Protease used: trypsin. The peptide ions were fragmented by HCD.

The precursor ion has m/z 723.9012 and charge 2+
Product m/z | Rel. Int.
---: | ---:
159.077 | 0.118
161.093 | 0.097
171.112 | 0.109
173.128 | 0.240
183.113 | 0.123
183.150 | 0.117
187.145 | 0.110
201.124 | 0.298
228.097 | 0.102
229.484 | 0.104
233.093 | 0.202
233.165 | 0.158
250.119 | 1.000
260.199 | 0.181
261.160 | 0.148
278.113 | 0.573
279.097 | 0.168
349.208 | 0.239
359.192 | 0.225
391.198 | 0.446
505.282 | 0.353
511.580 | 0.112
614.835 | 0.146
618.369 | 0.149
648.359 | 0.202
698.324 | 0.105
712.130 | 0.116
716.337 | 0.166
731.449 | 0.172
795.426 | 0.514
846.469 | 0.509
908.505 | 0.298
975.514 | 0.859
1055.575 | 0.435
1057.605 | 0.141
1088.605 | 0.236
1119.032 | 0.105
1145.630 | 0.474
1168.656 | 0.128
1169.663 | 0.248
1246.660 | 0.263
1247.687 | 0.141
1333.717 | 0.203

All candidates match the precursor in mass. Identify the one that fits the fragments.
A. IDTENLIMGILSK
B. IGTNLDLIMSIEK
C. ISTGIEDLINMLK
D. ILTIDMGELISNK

Pick C, ISTGIEDLINMLK. Matching the b and y ions to the spectrum gives 1 for A, 2 for B, 13 for C and 2 for D.

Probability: 0.99
Interpreted peaks:
int(TG) 159.077
int(GI) 171.112
a2 173.128
b2-H2O 183.113
b2 201.124
y2 260.199
b4 359.192
y4 505.282
y11-H2O^2+ 614.835
y5 618.369
b7-H2O 698.324
b7 716.337
y6 731.449
y7 846.469
y8 975.514
y9 1088.605
y10 1145.630
y11 1246.660
y12 1333.717
Probable second peptide in the scan: NYIFIFGEITTK [z=2] - b2 278.113, y3 349.208, b3 391.198, y6 648.359, y7 795.426, y8 908.505, y9 1055.575, y10 1168.656